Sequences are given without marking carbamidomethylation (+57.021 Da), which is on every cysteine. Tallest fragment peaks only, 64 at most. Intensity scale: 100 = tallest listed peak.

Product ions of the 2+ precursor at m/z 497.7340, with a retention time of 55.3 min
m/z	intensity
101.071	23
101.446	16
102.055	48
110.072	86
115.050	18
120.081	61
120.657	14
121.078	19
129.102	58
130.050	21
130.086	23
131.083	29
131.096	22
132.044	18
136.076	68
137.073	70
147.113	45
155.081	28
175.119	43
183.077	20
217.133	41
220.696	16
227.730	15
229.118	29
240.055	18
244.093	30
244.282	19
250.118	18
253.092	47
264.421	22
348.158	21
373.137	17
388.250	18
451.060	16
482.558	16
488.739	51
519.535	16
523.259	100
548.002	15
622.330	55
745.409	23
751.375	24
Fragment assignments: y1 = 175.119 | y5 = 523.259 | y6 = 622.330 | y7 = 751.375 | b2 = 115.050 | b3 = 244.093 | b4 = 373.137 | imm. E = 102.055 | imm. F = 120.081
Putative IDs:
1. GGEEVGGSFR, probability 99%
Modifications: none
Elemental formula: C41H63N13O16
Mass error: +1.9 ppm
Bond coverage: 5 of 9
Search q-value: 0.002
Protein's organism: Physcomitrium patens
Observed mass: 993.453 Da

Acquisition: The sample material stems from Physcomitrium patens. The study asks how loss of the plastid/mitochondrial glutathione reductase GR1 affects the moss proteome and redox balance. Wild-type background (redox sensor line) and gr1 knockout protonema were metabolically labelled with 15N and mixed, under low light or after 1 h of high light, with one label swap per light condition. Sample conditions: material: protonema; treatment: high light; time: 1 h; mixed genotypes: wild type background (plastid roGFP2 sensor line) and gr1 knockout. Digested with trypsin. Measured on Q Exactive (HCD).